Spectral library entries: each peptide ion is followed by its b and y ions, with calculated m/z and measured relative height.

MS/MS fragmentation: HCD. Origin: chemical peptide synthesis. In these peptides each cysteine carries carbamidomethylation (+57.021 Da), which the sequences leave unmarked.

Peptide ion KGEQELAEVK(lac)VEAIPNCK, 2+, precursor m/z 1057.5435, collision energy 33
  685.352 84 "b6"
  756.389 90 "b7"
  885.431 91 "b8"
  984.500 100 "b9"
  1184.616 80 "b10"
  1483.764 92 "b13"
  1596.848 58 "b14"

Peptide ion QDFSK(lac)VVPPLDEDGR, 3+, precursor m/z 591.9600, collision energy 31
  175.119 25 "y1"
  232.140 17 "y2"
  244.093 5 "b2"
  339.658 2 "b5^2"
  347.167 5 "y3"
  389.193 2 "b6^2"
  391.161 8 "b3"
  401.190 10 "y7^2"
  438.727 1 "b7^2"
  449.717 26 "y8^2"
  476.210 6 "y4"
  592.322 100 "b10^2"
  678.309 8 "b5"
  692.359 1 "y12^2"
  765.894 1 "y13^2"
  777.378 17 "b6"
  801.374 12 "y7"
  876.446 3 "b7"
  898.427 58 "y8"

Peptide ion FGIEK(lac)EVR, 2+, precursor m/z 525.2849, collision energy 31
  175.119 32 "y1"
  205.097 30 "b2"
  274.187 36 "y2"
  318.181 9 "b3"
  366.698 3 "y5^2"
  403.230 30 "y3"
  423.240 9 "y6^2"
  447.224 4 "b4"
  603.346 57 "y4"
  647.340 1 "b5"
  732.389 100 "y5"
  776.383 1 "b6"
  845.473 29 "y6"
  875.451 1 "b7"
  902.494 67 "y7"

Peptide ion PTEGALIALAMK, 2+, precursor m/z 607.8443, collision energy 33
  147.113 94 "y1"
  199.108 62 "b2"
  278.153 37 "y2"
  328.150 10 "b3"
  349.190 30 "y3"
  385.172 12 "b4"
  456.209 15 "b5"
  462.274 34 "y4"
  533.312 44 "y5"
  569.293 24 "b6"
  646.396 29 "y6"
  682.377 11 "b7"
  753.414 28 "b8"
  759.480 22 "y7"
  830.517 18 "y8"
  887.538 64 "y9"
  1016.581 87 "y10"
  1117.629 100 "y11"

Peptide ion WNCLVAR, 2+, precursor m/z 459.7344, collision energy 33
  175.119 73 "y1"
  246.156 23 "y2"
  301.130 9 "b2"
  309.673 1 "y5^2"
  345.224 40 "y3"
  458.309 37 "y4"
  461.160 3 "b3"
  618.339 72 "y5"
  732.382 100 "y6"

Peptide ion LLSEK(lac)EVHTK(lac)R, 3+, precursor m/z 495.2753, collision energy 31
  175.119 17 "y1"
  227.175 24 "b2"
  307.174 4 "y4^2"
  314.207 2 "b3"
  356.709 2 "y5^2"
  375.235 7 "y2"
  386.708 1 "b6^2"
  421.230 4 "y6^2"
  443.250 1 "b4"
  476.283 25 "y3"
  521.288 29 "y7^2"
  585.809 15 "y8^2"
  613.342 43 "y4"
  629.325 100 "y9^2"
  685.867 20 "y10^2"
  712.410 27 "y5"
  841.453 24 "y6"
  1041.569 8 "y7"
  1170.611 2 "y8"
  1257.643 1 "y9"

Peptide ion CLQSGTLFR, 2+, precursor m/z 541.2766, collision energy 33
  175.119 21 "y1"
  274.122 24 "b2"
  322.187 7 "y2"
  402.181 10 "b3"
  435.271 6 "y3"
  536.319 4 "y4"
  593.341 26 "y5"
  680.373 73 "y6"
  808.431 100 "y7"
  921.515 9 "y8"

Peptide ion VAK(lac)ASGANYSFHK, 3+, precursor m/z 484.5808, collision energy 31
  147.113 44 "y1"
  171.113 70 "b2"
  221.637 1 "b4^2"
  259.640 3 "y4^2"
  265.153 1 "b5^2"
  284.172 48 "y2"
  293.663 5 "b6^2"
  329.182 4 "b7^2"
  341.171 21 "y5^2"
  371.229 100 "b3"
  386.203 11 "b8^2"
  398.193 27 "y6^2"
  431.240 28 "y3"
  442.266 15 "b4"
  462.222 22 "y8^2"
  467.735 1 "b9^2"
  505.738 30 "y9^2"
  518.272 81 "y4"
  529.298 6 "b5"
  541.257 43 "y10^2"
  586.320 19 "b6"
  641.315 31 "y11^2"
  653.315 2 "b12^2"
  657.357 29 "b7"
  676.833 19 "y12^2"
  681.336 67 "y5"
  771.400 5 "b8"
  795.378 41 "y6"
  866.416 13 "y7"
  923.437 32 "y8"
  1010.469 77 "y9"
  1081.506 57 "y10"

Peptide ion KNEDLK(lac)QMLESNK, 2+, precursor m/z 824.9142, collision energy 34
  147.113 37 "y1"
  261.156 10 "y2"
  348.188 20 "y3"
  372.188 21 "b3"
  477.230 14 "y4"
  487.215 7 "b4"
  721.355 14 "y6"
  849.413 10 "y7"
  928.473 8 "b7"
  1049.530 10 "y8"
  1059.514 6 "b8"
  1172.598 100 "b9"
  1301.641 8 "b10"
  1520.726 12 "y12"

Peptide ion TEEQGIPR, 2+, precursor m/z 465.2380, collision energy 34
  175.119 45 "y1"
  231.098 49 "b2"
  272.172 68 "y2"
  285.672 2 "y5^2"
  360.140 6 "b3"
  385.256 4 "y3"
  442.277 63 "y4"
  545.220 2 "b5"
  570.336 46 "y5"
  699.378 100 "y6"
  828.421 14 "y7"

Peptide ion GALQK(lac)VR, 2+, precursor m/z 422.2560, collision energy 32
  129.066 19 "b2"
  175.119 26 "y1"
  242.150 30 "b3"
  274.187 27 "y2"
  301.685 10 "y4^2"
  358.227 21 "y5^2"
  370.208 2 "b4"
  393.745 1 "y6^2"
  474.303 69 "y3"
  570.325 2 "b5"
  602.362 100 "y4"
  669.393 2 "b6"
  715.446 37 "y5"
  786.483 1 "y6"

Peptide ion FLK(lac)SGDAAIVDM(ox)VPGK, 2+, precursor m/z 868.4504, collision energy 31
  147.113 9 "y1"
  204.134 9 "y2"
  261.160 16 "b2"
  301.187 100 "y3"
  400.255 8 "y4"
  437.739 1 "y8^2"
  461.276 40 "b3"
  547.291 9 "y5"
  548.308 5 "b4"
  605.329 1 "b5"
  662.318 24 "y6"
  718.361 1 "b13^2"
  720.356 1 "b6"
  738.374 4 "y14^2"
  761.386 21 "y7"
  791.393 5 "b7"
  862.430 3 "b8"
  874.470 15 "y8"
  945.507 12 "y9"
  1016.544 8 "y10"
  1074.583 1 "b10"
  1131.571 4 "y11"
  1188.593 12 "y12"
  1189.610 8 "b11"
  1275.625 32 "y13"
  1336.645 1 "b12"
  1435.714 1 "b13"
  1475.741 2 "y14"